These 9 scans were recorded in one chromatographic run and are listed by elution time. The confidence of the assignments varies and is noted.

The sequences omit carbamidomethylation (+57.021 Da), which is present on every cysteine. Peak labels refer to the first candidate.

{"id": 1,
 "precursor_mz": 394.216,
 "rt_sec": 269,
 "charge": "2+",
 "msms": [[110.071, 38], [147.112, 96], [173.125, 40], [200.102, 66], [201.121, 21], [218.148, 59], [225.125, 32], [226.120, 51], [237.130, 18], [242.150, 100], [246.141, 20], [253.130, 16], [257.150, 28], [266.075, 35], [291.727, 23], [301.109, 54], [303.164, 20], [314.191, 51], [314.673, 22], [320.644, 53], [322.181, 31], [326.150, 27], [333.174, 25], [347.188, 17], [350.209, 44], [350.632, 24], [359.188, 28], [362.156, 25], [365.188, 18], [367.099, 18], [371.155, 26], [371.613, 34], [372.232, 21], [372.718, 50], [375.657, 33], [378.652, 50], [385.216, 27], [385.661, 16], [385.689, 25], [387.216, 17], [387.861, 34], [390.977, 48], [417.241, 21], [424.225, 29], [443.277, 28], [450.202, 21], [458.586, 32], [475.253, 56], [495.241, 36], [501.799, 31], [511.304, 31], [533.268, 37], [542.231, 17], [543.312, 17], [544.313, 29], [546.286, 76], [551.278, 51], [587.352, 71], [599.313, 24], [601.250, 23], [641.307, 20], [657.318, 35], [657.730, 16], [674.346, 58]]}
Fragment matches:
b2 242.150
y1 147.112
y6 546.286
int. AGA 200.102
y2 218.148
y7 674.346
y5 475.253
y7-NH3 657.318
b2-NH3 225.125
prec-H2O++ 385.216
y2-NH3 201.121
y3 347.188
Call: IQAGAEAK (prob. 0.90)

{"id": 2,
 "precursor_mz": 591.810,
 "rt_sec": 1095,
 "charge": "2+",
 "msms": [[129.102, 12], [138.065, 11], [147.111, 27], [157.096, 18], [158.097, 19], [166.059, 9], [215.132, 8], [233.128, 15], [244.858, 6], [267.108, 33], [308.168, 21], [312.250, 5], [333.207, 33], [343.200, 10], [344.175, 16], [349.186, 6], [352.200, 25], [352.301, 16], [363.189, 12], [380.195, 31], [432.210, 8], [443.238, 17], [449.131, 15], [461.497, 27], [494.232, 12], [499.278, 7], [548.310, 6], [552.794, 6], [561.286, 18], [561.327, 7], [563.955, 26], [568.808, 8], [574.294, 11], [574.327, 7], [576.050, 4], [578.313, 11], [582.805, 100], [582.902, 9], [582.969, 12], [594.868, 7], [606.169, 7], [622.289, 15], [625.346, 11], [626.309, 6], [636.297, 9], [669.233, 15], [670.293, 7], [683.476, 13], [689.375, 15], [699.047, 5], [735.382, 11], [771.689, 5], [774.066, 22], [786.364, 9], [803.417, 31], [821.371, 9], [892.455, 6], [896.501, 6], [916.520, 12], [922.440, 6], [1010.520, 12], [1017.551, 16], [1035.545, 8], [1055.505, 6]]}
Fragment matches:
prec-H2O++ 582.805
b2 267.108
y8 803.417
b3 380.195
y1 147.111
a3 352.200
y9 916.520
y1-H2O 129.102
int. LASA 343.200
y5 574.327
Call: HELASAQEVAK (prob. 0.90)

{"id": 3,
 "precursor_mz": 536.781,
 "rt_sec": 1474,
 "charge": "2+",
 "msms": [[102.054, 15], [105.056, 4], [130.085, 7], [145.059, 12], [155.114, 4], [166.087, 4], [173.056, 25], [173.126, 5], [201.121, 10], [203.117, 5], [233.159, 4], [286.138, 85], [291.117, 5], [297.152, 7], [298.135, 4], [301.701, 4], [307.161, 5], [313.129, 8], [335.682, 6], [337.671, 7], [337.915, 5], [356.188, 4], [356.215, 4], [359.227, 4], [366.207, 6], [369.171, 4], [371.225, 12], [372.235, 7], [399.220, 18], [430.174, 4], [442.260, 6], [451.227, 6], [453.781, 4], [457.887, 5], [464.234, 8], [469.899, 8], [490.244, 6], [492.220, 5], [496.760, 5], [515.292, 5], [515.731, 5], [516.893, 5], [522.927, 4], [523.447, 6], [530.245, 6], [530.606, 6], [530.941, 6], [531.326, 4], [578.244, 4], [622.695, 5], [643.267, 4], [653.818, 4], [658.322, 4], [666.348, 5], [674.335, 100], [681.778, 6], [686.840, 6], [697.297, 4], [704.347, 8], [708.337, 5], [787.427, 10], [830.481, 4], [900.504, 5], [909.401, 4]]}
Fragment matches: none
Call: unknown

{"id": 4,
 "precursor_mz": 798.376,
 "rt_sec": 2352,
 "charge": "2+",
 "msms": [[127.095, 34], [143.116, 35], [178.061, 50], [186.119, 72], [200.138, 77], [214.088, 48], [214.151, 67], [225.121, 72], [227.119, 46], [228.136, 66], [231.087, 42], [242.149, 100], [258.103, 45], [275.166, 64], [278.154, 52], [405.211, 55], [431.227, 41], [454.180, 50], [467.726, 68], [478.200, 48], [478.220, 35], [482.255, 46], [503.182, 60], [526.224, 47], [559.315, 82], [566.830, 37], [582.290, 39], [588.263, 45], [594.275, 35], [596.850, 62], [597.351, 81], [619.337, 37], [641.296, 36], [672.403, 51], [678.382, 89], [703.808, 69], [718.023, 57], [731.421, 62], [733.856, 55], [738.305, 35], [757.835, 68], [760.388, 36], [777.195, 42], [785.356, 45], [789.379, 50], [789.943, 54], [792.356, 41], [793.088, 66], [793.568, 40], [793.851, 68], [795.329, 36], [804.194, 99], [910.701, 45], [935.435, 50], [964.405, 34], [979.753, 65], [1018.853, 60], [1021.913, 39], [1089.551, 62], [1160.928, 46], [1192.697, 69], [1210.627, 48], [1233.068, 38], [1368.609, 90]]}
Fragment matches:
y11 1368.609
a2 200.138
b2 228.136
b4 503.182
y2 278.154
prec-H2O++ 789.379
y5 641.296
Call: NLDCPELISEFMK (prob. 0.90)

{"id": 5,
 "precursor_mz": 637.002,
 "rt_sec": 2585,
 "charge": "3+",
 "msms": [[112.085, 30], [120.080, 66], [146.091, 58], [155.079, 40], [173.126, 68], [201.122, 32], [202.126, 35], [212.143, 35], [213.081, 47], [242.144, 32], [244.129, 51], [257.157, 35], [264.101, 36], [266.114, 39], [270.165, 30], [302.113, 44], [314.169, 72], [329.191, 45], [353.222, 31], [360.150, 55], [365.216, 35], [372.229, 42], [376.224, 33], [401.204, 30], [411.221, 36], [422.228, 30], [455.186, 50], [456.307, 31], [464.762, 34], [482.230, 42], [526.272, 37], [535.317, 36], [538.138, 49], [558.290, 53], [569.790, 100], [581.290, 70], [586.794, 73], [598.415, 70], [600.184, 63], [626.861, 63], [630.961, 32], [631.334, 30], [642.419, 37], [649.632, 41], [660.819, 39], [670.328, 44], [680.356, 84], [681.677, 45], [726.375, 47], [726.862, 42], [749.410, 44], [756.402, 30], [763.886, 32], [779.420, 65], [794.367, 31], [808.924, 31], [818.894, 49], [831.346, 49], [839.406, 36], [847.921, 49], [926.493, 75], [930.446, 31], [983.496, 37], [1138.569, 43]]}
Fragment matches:
y10++ 569.790
y6 680.356
y8 926.493
int. LAE 314.169
y5 581.290
a2 173.126
imm. F 120.080
y7 779.420
int. PDF 360.150
int. PDFVV 558.290
y13++ 726.375
y10 1138.569
y12-H2O++ 660.819
b10 983.496
int. LAEP 411.221
y3 365.216
b2 201.122
Call: SLVASLAEPDFVVTDFAK (prob. 0.90)

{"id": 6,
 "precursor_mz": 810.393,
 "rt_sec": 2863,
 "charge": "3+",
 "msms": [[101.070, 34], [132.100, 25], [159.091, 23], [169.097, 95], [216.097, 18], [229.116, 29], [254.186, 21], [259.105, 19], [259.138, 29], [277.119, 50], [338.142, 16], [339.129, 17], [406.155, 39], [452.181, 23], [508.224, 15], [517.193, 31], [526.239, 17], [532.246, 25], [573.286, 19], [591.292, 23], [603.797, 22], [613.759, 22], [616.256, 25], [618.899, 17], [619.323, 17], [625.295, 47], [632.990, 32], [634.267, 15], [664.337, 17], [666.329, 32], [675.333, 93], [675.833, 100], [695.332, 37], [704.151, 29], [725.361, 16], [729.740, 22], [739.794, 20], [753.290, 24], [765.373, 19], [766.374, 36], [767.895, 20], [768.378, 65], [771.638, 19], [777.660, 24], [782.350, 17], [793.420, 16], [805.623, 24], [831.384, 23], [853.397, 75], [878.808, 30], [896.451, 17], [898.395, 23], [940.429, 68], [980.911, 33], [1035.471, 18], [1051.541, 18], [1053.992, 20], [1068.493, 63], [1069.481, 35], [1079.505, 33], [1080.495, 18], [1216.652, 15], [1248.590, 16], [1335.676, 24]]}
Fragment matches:
y12++ isotope 675.833
y12++ 675.333
y7 853.397
y8 940.429
y13++ 768.378
y9 1068.493
b2 277.119
y5 695.332
y6 766.374
imm. Q 101.070
y12-H2O++ 666.329
b5-H2O 616.256
imm. W 159.091
y10++ 591.292
b2-H2O 259.105
b8 1080.495
y9-NH3++ 526.239
b10 1248.590
b5 634.267
Call: EFVEEFIWPAIQSSALYEDR (prob. 0.99)

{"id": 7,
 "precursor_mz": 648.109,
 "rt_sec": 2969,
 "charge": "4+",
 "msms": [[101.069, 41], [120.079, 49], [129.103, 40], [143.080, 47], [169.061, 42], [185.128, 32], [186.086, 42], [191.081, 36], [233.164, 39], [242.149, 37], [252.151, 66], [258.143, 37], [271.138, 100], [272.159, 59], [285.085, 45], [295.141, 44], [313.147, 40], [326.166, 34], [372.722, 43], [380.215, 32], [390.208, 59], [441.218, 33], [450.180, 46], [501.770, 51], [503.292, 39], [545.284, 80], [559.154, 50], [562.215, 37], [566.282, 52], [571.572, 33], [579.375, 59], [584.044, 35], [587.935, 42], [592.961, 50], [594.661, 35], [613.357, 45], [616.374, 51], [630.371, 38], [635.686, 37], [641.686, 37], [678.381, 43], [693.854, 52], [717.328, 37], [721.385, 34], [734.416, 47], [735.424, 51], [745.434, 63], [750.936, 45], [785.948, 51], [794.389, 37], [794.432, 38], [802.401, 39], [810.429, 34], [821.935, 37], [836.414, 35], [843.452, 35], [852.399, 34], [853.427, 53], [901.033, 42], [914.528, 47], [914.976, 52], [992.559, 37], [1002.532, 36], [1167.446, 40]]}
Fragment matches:
b10++ 545.284
y4++ 252.151
int. ALS 272.159
y3 390.208
b17-NH3++ 914.976
y5 616.374
b9++ 501.770
imm. F 120.079
y13++ 750.936
int. SPQ-H2O 295.141
y6++ 372.722
int. SPQ 313.147
y4 503.292
y14++ 794.432
b9 1002.532
Call: DIIHNPQALSPQFTGILQLLQSR (prob. 0.90)

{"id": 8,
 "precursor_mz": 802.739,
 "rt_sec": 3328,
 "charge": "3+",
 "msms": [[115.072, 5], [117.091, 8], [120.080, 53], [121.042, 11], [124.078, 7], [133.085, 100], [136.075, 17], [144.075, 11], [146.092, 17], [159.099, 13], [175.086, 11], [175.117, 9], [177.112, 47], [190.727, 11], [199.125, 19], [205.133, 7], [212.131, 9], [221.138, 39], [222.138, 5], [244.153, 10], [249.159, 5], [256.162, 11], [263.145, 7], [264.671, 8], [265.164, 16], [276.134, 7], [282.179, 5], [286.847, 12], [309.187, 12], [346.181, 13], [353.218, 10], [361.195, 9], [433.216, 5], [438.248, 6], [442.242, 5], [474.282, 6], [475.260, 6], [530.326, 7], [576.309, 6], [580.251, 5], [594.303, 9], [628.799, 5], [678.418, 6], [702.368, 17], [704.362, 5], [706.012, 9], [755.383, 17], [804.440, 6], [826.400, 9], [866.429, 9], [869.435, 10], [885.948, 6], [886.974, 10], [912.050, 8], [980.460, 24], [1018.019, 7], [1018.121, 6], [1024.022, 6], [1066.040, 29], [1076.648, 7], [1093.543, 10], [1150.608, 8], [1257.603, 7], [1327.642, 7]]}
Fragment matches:
imm. F 120.080
y17++ 1066.040
y7 980.460
y5 702.368
imm. Y 136.075
b7 755.383
y8 1093.543
b8 869.435
int. PPVWN 594.303
y1 175.117
y2 361.195
y13++ 826.400
b11 1150.608
b3 276.134
y10 1327.642
y3 474.282
y9++ 628.799
y6++ 433.216
int. PIA 282.179
Call: GAFPPVWNPIAYLDYNNLWR (prob. 0.99)

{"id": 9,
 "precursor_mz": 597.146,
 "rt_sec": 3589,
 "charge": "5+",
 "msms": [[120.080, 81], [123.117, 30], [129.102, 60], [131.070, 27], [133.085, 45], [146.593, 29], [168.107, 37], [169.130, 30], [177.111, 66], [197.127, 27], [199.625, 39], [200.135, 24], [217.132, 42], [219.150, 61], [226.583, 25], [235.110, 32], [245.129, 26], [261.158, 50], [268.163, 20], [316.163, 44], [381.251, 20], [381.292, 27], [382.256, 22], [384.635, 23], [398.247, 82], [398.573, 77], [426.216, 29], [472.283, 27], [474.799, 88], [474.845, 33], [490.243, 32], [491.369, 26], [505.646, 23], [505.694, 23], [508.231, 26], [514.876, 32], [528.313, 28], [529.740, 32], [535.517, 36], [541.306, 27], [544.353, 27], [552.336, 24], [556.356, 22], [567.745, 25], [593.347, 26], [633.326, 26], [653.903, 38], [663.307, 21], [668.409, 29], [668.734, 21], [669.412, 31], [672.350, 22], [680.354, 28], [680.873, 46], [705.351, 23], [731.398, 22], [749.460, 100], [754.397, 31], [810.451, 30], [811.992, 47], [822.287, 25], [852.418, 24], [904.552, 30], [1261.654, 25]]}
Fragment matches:
y7 749.460
y9++ 474.799
y11+++ 398.247
imm. F 120.080
a2 219.150
y15++ 811.992
b3-H2O 316.163
y19+++ 668.409
int. PVAIF 528.313
b6 633.326
int. PVAI 381.251
int. PVA 268.163
Call: FVSLEGFAQPVAIFLGIPFAKPPLGPLR (prob. 0.60)

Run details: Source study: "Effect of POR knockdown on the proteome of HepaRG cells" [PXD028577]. Species sampled: Homo sapiens. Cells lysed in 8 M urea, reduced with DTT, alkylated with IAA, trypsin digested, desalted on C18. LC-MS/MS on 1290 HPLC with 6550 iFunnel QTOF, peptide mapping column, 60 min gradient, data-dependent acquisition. Sample details: strain: HepaRG; material: differentiated HepaRG cells. Enzymatic digestion was performed using trypsin. Acquired on 6550 iFunnel Q-TOF LC/MS.